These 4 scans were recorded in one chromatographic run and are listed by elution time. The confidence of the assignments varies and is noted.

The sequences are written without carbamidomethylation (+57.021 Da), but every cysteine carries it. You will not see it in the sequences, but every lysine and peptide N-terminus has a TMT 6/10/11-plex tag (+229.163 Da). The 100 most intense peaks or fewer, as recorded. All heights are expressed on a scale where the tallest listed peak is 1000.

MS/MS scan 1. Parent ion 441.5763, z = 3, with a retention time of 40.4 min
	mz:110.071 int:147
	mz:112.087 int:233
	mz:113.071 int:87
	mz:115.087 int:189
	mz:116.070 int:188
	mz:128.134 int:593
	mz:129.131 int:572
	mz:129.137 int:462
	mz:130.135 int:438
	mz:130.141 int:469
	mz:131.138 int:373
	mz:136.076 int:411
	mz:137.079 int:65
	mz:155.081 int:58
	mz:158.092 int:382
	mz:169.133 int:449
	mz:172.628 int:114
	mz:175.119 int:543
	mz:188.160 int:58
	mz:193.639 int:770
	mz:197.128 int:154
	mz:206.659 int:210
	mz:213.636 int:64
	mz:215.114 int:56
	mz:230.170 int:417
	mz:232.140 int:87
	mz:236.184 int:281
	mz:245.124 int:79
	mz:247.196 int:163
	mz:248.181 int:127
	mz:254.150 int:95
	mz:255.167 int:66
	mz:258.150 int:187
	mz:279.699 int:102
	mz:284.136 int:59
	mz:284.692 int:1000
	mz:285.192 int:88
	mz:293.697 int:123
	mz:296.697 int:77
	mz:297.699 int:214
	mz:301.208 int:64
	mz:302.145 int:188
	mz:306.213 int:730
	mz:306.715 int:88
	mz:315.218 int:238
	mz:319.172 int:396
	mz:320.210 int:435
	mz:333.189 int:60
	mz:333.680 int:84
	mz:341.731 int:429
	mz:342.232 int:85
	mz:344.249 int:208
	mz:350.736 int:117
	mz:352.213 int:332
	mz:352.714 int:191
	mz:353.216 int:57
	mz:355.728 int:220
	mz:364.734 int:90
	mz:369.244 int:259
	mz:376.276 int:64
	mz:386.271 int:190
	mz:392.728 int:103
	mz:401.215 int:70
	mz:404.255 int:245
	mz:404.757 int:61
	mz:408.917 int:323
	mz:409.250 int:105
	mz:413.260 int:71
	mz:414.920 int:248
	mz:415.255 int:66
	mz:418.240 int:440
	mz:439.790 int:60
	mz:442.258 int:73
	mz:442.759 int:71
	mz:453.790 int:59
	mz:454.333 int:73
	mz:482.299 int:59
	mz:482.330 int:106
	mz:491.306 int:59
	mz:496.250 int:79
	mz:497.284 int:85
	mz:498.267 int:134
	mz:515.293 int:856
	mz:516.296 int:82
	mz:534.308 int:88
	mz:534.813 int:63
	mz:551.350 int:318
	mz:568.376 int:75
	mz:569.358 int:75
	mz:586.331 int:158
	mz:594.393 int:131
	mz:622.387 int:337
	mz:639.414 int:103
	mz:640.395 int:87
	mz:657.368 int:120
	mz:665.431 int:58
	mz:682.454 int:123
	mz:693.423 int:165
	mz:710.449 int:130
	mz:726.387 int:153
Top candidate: RIS(ph)AAPVGSR
Assignment confidence: 0.99
Chemical formula: C50[13C]4H97N17[15N]O18P; Mass error: +0.0 ppm; Explained intensity: 59%; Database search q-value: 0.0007; Source protein: Phosphatidylinositol 4-phosphate 3-kinase C2 domain-containing subunit beta (PIK3C2B, O00750); Stretches of unproven order: I2-S3, G8-S9
Matched peaks:
  112.087 Imm-R-NH3
  128.134 reporter
  129.131 reporter
  129.137 reporter
  130.135 reporter
  130.141 reporter
  131.138 reporter
  158.092 y1-NH3
  169.133 int(PV-CO)
  175.119 y1
  193.639 b1(2+)
  197.128 int(PV)
  230.170 intact tag
  245.124 y2-NH3
  254.150 int(PVG)
  258.150 y5(2+)
  284.692 b3-H3PO4(2+)
  285.192 b3-H3PO4(2+) M+1
  302.145 y3-NH3
  319.172 y3
  320.210 b4-H3PO4(2+)
  333.680 b3(2+)
  355.728 b5-H3PO4(2+)
  386.271 b1
  401.215 y4-NH3
  404.255 b6-H3PO4(2+)
  404.757 b6-H3PO4(2+) M+1
  408.917 precursor-H3PO4(3+)
  409.250 precursor-H3PO4(3+) M+1
  418.240 y4
  453.790 b7-H3PO4(2+)
  482.299 b8-H3PO4(2+)
  482.330 b2-NH3
  497.284 y5-H2O
  498.267 y5-NH3
  515.293 y5
  516.296 y5 M+1
  568.376 b3-H3PO4
  586.331 y6
  639.414 b4-H3PO4
  657.368 y7
  710.449 b5-H3PO4
  726.387 y8-H3PO4

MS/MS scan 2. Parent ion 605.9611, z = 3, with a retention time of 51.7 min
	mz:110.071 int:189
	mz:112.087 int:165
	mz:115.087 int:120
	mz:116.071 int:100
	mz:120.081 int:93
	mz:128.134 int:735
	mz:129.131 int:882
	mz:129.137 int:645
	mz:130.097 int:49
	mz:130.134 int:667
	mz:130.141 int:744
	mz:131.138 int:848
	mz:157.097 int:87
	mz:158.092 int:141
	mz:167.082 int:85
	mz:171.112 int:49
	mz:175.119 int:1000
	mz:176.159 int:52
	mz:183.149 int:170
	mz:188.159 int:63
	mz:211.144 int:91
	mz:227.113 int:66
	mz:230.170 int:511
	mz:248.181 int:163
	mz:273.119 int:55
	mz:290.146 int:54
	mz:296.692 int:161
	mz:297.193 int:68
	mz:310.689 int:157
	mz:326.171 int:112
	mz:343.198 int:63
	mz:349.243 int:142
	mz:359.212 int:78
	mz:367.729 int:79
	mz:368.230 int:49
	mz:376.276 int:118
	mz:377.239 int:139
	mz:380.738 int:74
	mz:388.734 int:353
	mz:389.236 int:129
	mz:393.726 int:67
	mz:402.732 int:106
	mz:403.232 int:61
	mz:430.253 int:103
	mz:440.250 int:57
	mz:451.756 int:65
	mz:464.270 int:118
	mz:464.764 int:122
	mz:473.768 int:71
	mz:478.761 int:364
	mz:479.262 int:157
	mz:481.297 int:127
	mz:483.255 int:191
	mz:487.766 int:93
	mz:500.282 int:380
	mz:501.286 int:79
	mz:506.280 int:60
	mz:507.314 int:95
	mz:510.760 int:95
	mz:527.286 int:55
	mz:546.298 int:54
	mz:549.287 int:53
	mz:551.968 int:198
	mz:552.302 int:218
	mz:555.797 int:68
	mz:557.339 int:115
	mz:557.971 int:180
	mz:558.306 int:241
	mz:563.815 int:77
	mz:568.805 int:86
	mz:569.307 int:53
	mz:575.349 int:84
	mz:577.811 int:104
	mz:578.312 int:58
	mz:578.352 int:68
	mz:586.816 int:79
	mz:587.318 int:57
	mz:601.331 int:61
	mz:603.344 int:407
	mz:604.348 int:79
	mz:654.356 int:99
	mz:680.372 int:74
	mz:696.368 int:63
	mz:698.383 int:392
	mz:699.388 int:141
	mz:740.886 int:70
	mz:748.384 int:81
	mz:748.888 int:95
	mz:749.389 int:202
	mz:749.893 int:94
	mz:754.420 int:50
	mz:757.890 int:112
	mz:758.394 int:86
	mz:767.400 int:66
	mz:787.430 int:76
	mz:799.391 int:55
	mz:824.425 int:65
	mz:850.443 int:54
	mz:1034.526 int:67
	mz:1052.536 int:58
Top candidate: FSRPSM(ox)S(ph)PTPLDR
Assignment confidence: 0.75
Runners-up: FSRPS(ph)M(ox)SPTPLDR - 0.25
Source protein: Serine/arginine repetitive matrix protein 2 (SRRM2, Q9UQ35)
Matched peaks for the first candidate:
  112.087 Imm-R-NH3
  120.081 Imm-F
  128.134 reporter
  129.131 reporter
  129.137 reporter
  130.134 reporter
  130.141 reporter
  131.138 reporter
  158.092 y1-NH3
  175.119 y1
  230.170 intact tag
  273.119 y2-NH3
  290.146 y2
  310.689 b3(2+)
  326.171 int(PLD)
  349.243 a1
  359.212 b4(2+)
  377.239 b1
  393.726 b5-H2O(2+)
  402.732 b5(2+)
  403.232 b5(2+) M+1
  464.270 b2
  483.255 y4-NH3
  500.282 y4
  501.286 y4 M+1
  510.760 b7-H3PO4(2+)
  601.331 y5
  603.344 b3-NH3
  604.348 b3-NH3 M+1
  680.372 y6-H2O
  698.383 y6
  699.388 y6 M+1
  767.400 y7-H3PO4
  787.430 b5-NH3

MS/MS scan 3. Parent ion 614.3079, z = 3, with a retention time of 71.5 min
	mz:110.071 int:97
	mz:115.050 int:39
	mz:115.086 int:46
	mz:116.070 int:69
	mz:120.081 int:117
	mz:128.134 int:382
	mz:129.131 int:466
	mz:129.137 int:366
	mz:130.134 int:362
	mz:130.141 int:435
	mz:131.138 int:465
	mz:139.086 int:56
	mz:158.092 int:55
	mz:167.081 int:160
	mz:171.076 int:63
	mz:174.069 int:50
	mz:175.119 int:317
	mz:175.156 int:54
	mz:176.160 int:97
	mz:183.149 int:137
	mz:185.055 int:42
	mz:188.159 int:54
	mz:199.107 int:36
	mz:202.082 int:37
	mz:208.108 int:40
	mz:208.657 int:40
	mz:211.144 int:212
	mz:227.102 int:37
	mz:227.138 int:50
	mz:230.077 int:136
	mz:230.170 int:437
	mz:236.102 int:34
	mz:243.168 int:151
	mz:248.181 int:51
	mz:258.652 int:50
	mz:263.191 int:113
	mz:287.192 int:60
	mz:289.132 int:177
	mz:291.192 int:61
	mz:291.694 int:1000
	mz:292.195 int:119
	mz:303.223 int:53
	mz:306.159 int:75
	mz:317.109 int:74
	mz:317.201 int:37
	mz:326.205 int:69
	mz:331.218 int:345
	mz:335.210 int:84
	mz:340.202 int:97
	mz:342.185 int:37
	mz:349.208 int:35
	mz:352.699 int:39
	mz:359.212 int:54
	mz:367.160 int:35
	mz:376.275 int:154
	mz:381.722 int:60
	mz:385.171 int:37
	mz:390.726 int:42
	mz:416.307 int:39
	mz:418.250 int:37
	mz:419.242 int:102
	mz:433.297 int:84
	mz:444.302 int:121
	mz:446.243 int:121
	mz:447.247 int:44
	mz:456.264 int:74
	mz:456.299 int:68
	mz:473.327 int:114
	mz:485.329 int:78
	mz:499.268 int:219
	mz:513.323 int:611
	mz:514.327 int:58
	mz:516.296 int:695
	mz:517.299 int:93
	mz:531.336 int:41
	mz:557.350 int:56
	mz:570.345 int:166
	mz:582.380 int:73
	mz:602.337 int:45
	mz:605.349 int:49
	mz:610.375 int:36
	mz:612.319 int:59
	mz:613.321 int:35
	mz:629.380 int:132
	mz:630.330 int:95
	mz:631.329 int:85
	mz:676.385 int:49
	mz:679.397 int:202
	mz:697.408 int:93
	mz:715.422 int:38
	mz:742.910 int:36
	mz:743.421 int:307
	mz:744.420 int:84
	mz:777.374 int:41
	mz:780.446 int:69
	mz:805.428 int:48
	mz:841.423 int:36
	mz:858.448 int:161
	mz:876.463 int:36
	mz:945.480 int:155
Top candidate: TISPST(ph)SN(deam)NIPLMR
Assignment confidence: 0.90
Chemical formula: C72[13C]4H131N19[15N]O28PS; Mass error: +0.8 ppm; Explained intensity: 55%; Stretches of unproven order: P4-S5
Matched peaks:
  128.134 reporter
  129.131 reporter
  129.137 reporter
  130.134 reporter
  130.141 reporter
  131.138 reporter
  158.092 y1-NH3
  175.119 y1
  230.170 intact tag
  258.652 y4(2+)
  289.132 y2-NH3
  303.223 a1
  306.159 y2
  317.109 int(SN(deam)N)
  331.218 b1
  342.185 int(PLM)
  416.307 a2
  419.242 y3
  444.302 b2
  499.268 y4-NH3
  513.323 b3-H2O
  514.327 b3-H2O M+1
  516.296 y4
  517.299 y4 M+1
  531.336 b3
  610.375 b4-H2O
  629.380 y5
  697.408 b5-H2O
  715.422 b5
  743.421 y6
  744.420 y6 M+1
  841.423 y7-NH3
  858.448 y7
  945.480 y8

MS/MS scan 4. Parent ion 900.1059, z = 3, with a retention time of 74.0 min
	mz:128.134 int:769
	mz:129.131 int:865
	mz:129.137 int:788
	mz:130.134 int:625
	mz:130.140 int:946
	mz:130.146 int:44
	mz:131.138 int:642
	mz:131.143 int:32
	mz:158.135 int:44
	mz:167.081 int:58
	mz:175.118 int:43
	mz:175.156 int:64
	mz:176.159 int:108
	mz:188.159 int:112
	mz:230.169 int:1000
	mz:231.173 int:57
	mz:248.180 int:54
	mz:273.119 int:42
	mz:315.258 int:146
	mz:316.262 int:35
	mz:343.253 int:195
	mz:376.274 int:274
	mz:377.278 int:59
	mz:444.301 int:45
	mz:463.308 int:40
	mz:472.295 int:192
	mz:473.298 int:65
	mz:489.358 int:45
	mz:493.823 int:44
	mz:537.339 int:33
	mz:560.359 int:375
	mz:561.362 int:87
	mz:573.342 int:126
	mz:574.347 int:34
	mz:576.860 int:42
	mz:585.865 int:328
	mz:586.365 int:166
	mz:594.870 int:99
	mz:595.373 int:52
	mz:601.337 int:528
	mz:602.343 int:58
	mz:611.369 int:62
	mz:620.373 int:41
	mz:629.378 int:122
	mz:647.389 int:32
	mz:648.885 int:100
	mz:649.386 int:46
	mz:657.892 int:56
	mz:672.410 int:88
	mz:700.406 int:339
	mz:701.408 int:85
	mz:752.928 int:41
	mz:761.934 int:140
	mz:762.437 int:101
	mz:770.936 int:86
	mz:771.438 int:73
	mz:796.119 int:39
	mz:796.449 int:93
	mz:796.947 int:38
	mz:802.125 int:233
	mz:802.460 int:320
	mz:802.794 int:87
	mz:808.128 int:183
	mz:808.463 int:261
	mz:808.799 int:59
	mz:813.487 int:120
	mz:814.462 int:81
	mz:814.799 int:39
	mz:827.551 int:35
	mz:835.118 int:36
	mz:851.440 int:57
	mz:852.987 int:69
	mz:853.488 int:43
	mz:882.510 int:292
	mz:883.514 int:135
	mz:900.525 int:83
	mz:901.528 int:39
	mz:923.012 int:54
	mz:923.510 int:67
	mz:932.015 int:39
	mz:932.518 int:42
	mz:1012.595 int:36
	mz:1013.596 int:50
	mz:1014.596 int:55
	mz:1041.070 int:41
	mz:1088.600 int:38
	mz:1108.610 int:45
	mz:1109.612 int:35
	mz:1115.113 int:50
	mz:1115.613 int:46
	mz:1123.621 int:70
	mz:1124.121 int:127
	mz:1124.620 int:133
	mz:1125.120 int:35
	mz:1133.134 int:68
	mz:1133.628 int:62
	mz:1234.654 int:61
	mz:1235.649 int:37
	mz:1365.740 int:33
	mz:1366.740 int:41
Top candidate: IEEVLS(ph)PEGS(ph)PSKS(ph)PSK
Assignment confidence: 0.90
Runners-up: IEEVLS(ph)PEGS(ph)PS(ph)KSPSK - 0.05
Chemical formula: C100[13C]12H190N22[15N]3O44P3; Mass error: +1.2 ppm; Explained intensity: 69%; Source protein: Gamma-adducin (ADD3, Q9UEY8); Stretches of unproven order: S6-S14
Matched peaks for the first candidate:
  128.134 reporter
  129.131 reporter
  129.137 reporter
  130.134 reporter
  130.140 reporter
  130.146 reporter
  131.138 reporter
  131.143 reporter
  230.169 intact tag
  231.173 intact tag M+1
  315.258 a1
  316.262 a1 M+1
  343.253 b1
  376.274 y1
  377.278 y1 M+1
  444.301 a2
  463.308 y2
  472.295 b2
  473.298 b2 M+1
  493.823 y5-H3PO4(2+)
  537.339 y6-H3PO4(2+)
  560.359 y3
  561.362 y3 M+1
  573.342 a3
  574.347 a3 M+1
  585.865 y7-H3PO4(2+)
  586.365 y7-H3PO4(2+) M+1
  601.337 b3
  602.343 b3 M+1
  629.378 y4-H3PO4
  672.410 a4
  700.406 b4
  701.408 b4 M+1
  813.487 b5
  882.510 b6-H3PO4
  883.514 b6-H3PO4 M+1
  1108.610 b8-H3PO4
  1109.612 b8-H3PO4 M+1

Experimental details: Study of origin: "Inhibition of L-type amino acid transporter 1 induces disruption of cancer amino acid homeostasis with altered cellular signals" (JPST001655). The sample is from Homo sapiens. Phosphoproteomics of three human biliary tract cancer cell lines treated briefly with the LAT1 inhibitor JPH203 versus untreated controls. Cells were treated for 15 or 30 minutes to find immediate phosphorylation signaling changes. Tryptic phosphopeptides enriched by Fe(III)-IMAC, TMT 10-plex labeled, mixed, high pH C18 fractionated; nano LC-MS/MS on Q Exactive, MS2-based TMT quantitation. Recorded for this sample: material: biliary tract cancer cells; strain: KKU-100; time: 30 min; extract: Fe(III)-IMAC phosphopeptide enrichment. Proteins were digested with trypsin. Run on Q Exactive.